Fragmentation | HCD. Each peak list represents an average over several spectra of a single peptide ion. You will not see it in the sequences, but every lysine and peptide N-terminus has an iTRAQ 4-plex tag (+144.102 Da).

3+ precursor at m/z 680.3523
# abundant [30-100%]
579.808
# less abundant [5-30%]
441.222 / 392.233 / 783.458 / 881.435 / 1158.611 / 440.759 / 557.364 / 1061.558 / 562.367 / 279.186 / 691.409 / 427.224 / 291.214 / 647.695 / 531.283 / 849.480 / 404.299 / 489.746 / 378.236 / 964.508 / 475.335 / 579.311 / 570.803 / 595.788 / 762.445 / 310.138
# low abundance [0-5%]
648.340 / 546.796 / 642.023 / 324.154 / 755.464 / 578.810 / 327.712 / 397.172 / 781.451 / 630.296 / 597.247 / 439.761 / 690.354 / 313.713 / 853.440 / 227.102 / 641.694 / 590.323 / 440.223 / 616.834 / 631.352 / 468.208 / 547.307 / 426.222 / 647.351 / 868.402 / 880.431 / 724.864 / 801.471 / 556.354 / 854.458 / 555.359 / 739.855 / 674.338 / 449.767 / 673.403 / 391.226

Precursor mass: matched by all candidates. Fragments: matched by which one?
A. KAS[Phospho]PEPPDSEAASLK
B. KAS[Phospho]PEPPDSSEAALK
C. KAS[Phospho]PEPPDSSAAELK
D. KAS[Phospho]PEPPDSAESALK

Option: D; peptide: KAS[Phospho]PEPPDSAESALK.

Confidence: 99%
What each peak is: int. PE = 227.102; b(3)-H3PO4 2+ = 279.186; y(1) = 291.214; int. PPD = 310.138; int. PEP = 324.154; b(4)-H3PO4 2+ = 327.712; b(5)-H3PO4 2+ = 392.233; int. PPDS = 397.172; y(2) = 404.299; b(6)-H3PO4 2+ = 440.759; b(5) 2+ = 441.222; int. PPDSA = 468.208; y(3) = 475.335; b(6) 2+ = 489.746; y(9) 2+ = 531.283; b(8)-H3PO4 2+ = 546.796; b(8)-H3PO4 2+ 13C = 547.307; b(3)-H3PO4 = 557.364; y(4) = 562.367; y(10)-H2O 2+ = 570.803; y(10) 2+ = 579.808; b(8) 2+ = 595.788; int. PPDSAE = 597.247; b(9)-H2O 2+ = 630.296; prec-H3PO4 3+ = 647.695; y(5)-H2O = 673.403; b(11)-H3PO4 2+ = 690.354; y(5) = 691.409; y(6) = 762.445; b(5)-H3PO4 = 783.458; y(7) = 849.480; a(5) = 853.440; a(5) 13C = 854.458; b(5) = 881.435; y(8) = 964.508; y(9) = 1061.558; y(10) = 1158.611